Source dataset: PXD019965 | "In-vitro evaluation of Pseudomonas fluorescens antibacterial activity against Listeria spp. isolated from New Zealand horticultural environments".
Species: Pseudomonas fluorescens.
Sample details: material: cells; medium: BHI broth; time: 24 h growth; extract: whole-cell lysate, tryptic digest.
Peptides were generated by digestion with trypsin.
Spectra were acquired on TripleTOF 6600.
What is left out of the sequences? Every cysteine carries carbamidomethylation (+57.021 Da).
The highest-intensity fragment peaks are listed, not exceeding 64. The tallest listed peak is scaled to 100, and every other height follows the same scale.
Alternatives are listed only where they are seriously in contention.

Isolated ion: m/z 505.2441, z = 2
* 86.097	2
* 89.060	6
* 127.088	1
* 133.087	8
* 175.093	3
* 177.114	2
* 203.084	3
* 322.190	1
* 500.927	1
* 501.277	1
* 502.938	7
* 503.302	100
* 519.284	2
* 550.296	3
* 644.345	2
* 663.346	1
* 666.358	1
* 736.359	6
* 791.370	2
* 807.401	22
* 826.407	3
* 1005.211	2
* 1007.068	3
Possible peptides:
* AMAGELDFR, 99%
PTMs: none
Formula: C43H68N12O14S
Theoretical neutral mass: 1008.4699 Da
Precursor mass error: +3.7 ppm
Intensity explained: 20%
Measured neutral mass: 1008.474 Da
Residues whose order the peaks leave open: A1-M2, G4-E5, L6-R9
Assignments:
* 807.401 = y7
* 736.359 = y6
* 203.084 = b2
* 550.296 = y4
* 86.097 = imm L/I